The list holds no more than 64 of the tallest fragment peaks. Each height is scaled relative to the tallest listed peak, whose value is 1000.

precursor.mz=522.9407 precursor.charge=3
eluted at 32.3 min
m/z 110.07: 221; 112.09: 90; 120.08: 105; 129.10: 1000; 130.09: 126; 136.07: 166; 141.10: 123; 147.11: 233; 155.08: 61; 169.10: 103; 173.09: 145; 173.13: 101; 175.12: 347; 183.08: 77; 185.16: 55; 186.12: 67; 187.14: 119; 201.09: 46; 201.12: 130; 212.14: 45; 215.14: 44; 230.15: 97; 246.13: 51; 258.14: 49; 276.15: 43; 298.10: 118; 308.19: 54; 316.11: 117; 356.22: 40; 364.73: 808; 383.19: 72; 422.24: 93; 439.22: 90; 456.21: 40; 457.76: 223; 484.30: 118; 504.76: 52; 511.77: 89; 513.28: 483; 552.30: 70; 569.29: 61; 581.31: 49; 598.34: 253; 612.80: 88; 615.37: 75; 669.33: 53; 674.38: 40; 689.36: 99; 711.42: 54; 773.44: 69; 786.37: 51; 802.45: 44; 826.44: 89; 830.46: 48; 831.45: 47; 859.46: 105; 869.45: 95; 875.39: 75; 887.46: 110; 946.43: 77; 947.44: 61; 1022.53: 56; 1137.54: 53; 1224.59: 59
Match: TKLSDYGLHLYEK
Assignment confidence: firm, 99%
Modified residues: none | Intensity explained: 37% | Cleavages seen: 11 of 12 | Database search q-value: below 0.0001 | Observed mass: 1565.800 Da | Residues the ladder does not order: T1-K2
Assignments:
m/z 110.07: 221 <imm H>; 112.09: 90 <?>; 120.08: 105 <?>; 129.10: 1000 <y1-H2O>; 130.09: 126 <y1-NH3>; 136.07: 166 <imm Y>; 141.10: 123 <?>; 147.11: 233 <y1>; 155.08: 61 <?>; 169.10: 103 <?>; 173.09: 145 <?>; 173.13: 101 <?>; 175.12: 347 <?>; 183.08: 77 <?>; 185.16: 55 <?>; 186.12: 67 <?>; 187.14: 119 <?>; 201.09: 46 <?>; 201.12: 130 <?>; 212.14: 45 <b2-H2O>; 215.14: 44 <?>; 230.15: 97 <b2>; 246.13: 51 <?>; 258.14: 49 <y2-H2O>; 276.15: 43 <y2>; 298.10: 118 <?>; 308.19: 54 <?>; 316.11: 117 <?>; 356.22: 40 <?>; 364.73: 808 <?>; 383.19: 72 <b7++>; 422.24: 93 <?>; 439.22: 90 <y3>; 456.21: 40 <?>; 457.76: 223 <?>; 484.30: 118 <?>; 504.76: 52 <?>; 511.77: 89 <y8++>; 513.28: 483 <?>; 552.30: 70 <y4>; 569.29: 61 <y9++>; 581.31: 49 <?>; 598.34: 253 <?>; 612.80: 88 <y10++>; 615.37: 75 <?>; 669.33: 53 <y11++>; 674.38: 40 <?>; 689.36: 99 <y5>; 711.42: 54 <?>; 773.44: 69 <?>; 786.37: 51 <?>; 802.45: 44 <y6>; 826.44: 89 <?>; 830.46: 48 <?>; 831.45: 47 <?>; 859.46: 105 <y7>; 869.45: 95 <?>; 875.39: 75 <?>; 887.46: 110 <?>; 946.43: 77 <?>; 947.44: 61 <?>; 1022.53: 56 <y8>; 1137.54: 53 <y9>; 1224.59: 59 <y10>

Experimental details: The digestion used trypsin. Setup: Orbitrap Exploris 480, HCD.